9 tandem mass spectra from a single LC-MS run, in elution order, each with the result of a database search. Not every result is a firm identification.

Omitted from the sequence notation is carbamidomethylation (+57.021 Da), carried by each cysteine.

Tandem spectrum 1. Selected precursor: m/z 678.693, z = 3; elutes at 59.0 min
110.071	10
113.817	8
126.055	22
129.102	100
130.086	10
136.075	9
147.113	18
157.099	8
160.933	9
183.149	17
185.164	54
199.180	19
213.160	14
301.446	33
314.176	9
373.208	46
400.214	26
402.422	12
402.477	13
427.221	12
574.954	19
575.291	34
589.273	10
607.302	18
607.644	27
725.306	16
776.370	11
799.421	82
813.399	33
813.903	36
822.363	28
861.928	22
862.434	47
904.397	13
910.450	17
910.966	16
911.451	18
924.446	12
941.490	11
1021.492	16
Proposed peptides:
* VIPPPGQTEDAKPISEPEK at M+2 (confidence 90%)
Annotation:
  147.113 y1
  373.208 y3
  589.273 y5
  799.421 y7
  400.214 y7++
  813.399 y15++
  861.928 y16++
  574.954 y16+++
  910.450 y17++
  213.160 b2
  129.102 y1-H2O
  130.086 y1-NH3
  185.164 a2
  427.221 internal PISE
  575.291 y16+++ iso1
  813.903 y15++ iso1
  862.434 y16++ iso1

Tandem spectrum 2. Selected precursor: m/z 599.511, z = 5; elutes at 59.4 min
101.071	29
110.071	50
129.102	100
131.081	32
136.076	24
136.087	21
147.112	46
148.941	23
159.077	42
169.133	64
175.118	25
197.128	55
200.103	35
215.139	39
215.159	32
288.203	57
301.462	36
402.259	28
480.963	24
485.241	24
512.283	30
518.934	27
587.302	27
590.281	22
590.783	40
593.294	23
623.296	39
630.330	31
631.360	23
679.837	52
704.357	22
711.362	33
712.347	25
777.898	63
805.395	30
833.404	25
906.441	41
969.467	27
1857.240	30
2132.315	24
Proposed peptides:
* SAAQQELAGKPASPTPVIMATHTGNKEEK at M+2 (confidence 90%)
Annotation:
  147.112 y1
  704.357 y6
  805.395 y7
  623.296 y11++
  679.837 y12++
  777.898 y14++
  518.934 y14+++
  159.077 b2
  129.102 y1-H2O
  131.081 a2
  101.071 immonium Q
  110.071 immonium H

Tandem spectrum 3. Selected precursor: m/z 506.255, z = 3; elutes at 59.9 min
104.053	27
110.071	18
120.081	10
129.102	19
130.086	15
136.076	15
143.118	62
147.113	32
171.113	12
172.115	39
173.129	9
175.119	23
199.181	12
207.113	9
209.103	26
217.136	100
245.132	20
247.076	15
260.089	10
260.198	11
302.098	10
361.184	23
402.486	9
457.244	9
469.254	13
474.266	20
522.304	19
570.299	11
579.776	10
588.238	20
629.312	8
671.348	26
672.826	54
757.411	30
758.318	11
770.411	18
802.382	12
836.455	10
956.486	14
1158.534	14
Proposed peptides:
* MLLSDGEVTTHANK at M+1 (confidence 99%)
Annotation:
  147.113 y1
  469.254 y4
  570.299 y5
  671.348 y6
  770.411 y7
  956.486 y9
  1158.534 y11
  579.776 y11++
  245.132 b2
  129.102 y1-H2O
  130.086 y1-NH3
  217.136 a2
  260.089 internal SDG
  302.098 internal DGE
  104.053 immonium M
  110.071 immonium H

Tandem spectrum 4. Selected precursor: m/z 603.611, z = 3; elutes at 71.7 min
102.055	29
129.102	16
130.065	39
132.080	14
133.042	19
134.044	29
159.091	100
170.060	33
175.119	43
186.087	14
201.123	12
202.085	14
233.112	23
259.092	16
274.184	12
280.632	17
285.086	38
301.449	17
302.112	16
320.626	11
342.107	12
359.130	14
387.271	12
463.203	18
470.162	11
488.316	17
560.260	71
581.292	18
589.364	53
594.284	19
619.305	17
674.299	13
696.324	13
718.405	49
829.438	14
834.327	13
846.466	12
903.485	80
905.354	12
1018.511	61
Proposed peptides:
* SPYTVAVGQACNPGACR at M+1 (confidence 90%)
Annotation:
  175.119 y1
  463.203 y4
  560.260 y5
  280.632 y5++
  674.299 y6
  834.327 y7
  905.354 y8
  619.305 b6
  133.042 immonium C(cam)

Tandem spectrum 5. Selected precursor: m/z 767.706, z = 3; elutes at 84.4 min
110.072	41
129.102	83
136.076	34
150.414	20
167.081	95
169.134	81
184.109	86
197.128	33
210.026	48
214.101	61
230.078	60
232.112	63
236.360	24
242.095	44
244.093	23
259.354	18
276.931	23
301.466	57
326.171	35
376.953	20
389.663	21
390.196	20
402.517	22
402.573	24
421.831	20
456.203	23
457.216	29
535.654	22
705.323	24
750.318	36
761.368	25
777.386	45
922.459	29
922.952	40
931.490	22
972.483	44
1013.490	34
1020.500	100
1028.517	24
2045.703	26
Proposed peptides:
* QMPVEMCRPAAPLLNSNNEK at M+2 (confidence 85%)
Annotation:
  390.196 y3
  705.323 y6
  931.490 y8
  1028.517 y9
  922.459 y16++
  1020.500 y18++
  129.102 y1-H2O
  242.095 b2-H2O
  232.112 a2
  761.368 precursor-NH3+++
  326.171 internal PVE
  457.216 internal MPVE

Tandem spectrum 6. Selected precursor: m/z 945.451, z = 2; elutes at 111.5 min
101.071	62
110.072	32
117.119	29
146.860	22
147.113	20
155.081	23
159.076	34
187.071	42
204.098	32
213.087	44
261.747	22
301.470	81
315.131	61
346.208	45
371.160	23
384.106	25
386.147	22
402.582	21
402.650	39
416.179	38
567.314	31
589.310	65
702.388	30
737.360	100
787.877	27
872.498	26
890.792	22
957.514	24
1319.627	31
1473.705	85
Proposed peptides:
* DAQTPGACSEGLLGWAQK at M+1 (confidence 99%)
Annotation:
  147.113 y1
  346.208 y3
  589.310 y5
  702.388 y6
  872.498 y8
  1319.627 y12
  1473.705 y14
  737.360 y14++
  787.877 y15++
  187.071 b2
  315.131 b3
  416.179 b4
  159.076 a2
  155.081 internal PG
  386.147 internal PGAC
  101.071 immonium Q

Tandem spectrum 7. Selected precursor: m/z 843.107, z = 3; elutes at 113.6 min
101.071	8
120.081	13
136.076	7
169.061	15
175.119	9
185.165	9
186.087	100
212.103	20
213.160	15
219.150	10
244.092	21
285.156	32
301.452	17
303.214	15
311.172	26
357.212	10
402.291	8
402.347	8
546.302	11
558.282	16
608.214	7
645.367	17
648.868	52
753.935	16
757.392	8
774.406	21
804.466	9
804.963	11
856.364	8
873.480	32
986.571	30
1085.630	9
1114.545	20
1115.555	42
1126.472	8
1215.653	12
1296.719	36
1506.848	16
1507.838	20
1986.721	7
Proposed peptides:
* GQVFDQNETPLPNVIVEVQDRK at M+2 (confidence 98%)
Annotation:
  303.214 y2
  546.302 y4
  645.367 y5
  774.406 y6
  873.480 y7
  986.571 y8
  1085.630 y9
  1296.719 y11
  648.868 y11++
  1506.848 y13
  753.935 y13++
  804.466 y14++
  186.087 b2
  285.156 b3
  757.392 y6-NH3
  169.061 b2-NH3
  185.165 internal VI-CO
  212.103 internal PN
  213.160 internal VI
  244.092 internal DQ
  311.172 internal PNV
  101.071 immonium Q
  120.081 immonium F
  804.963 y14++ iso1

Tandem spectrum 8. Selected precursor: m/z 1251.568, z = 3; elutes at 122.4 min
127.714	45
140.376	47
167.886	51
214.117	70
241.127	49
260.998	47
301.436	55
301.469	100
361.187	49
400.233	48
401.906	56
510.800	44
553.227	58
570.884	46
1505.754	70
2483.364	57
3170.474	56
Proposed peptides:
* VNFCPLPSEQCYQAPGGPEDPGLAWVGCHGAPQR at M+1 (confidence 60%)
Annotation:
  400.233 y3
  1505.754 y14
  214.117 b2
  361.187 b3
  553.227 internal PGGPED

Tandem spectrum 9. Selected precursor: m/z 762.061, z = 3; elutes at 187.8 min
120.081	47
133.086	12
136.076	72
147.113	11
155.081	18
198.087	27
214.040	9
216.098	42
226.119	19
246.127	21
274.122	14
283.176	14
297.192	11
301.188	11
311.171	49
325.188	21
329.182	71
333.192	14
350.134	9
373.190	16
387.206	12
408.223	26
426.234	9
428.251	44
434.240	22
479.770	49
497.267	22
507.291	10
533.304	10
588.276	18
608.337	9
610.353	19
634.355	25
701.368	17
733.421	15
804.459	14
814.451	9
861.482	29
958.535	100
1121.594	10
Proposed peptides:
* (carb)-ATLVCLISDFYPGAVTVTWK (confidence 90%)
Annotation:
  147.113 y1
  333.192 y2
  434.240 y3
  533.304 y4
  634.355 y5
  733.421 y6
  804.459 y7
  861.482 y8
  958.535 y9
  479.770 y9++
  1121.594 y10
  216.098 b2
  329.182 b3
  428.251 b4
  588.276 b5
  701.368 b6
  814.451 b7
  198.087 b2-H2O
  311.171 b3-H2O
  301.188 a3
  155.081 internal PG
  226.119 internal PGA
  246.127 internal CL-CO
  274.122 internal CL
  325.188 internal PGAV
  350.134 internal SDF
  373.190 internal LVC
  387.206 internal CLI
  426.234 internal PGAVT
  120.081 immonium F
  136.076 immonium Y

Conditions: Organism(s): Sus scrofa domesticus. Protease used: trypsin. Mass spectrometer Q Exactive HF, fragmentation HCD.